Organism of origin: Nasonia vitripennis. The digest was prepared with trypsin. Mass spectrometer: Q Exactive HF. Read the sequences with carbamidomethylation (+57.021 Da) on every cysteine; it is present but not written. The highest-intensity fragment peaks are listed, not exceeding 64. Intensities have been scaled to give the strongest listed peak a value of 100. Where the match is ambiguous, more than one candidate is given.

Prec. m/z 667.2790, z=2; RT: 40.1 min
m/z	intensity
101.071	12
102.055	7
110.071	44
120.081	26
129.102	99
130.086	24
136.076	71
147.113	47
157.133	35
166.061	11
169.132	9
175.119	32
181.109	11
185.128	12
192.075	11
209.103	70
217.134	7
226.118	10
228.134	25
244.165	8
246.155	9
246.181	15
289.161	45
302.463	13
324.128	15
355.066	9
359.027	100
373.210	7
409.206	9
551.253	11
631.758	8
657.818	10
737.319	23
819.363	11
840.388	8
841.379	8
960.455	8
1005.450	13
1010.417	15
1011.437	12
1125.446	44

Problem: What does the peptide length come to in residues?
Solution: Peptide length = 11 residues.

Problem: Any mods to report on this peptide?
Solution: No, nothing to report.

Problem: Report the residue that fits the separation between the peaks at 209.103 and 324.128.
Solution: The distance between the peaks is 115.025, which fits the residue mass of aspartate (D), 115.027.

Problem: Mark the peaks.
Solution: y1 at 175.119, y2 at 289.161, y4 at 551.253, y6 at 737.319, y8 at 1010.417, y9 at 1125.446, y10^2 at 631.758, b2 at 209.103, b3 at 324.128, a2 at 181.109, imm(H) at 110.071, imm(F) at 120.081

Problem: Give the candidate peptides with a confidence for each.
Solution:
1. AHDSWADFDNR (0.99)

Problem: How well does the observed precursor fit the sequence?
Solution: Since the calculated m/z is 667.2814, the error works out to -3.7 ppm.

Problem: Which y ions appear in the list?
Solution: y1, y2, y4, y6, y8, y9 and y10.

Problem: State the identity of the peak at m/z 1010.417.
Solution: m/z 1010.417 is identified as y8, representing the last 8 residues (SWADFDNR), charge 1+.

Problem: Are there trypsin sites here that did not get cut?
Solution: None were missed.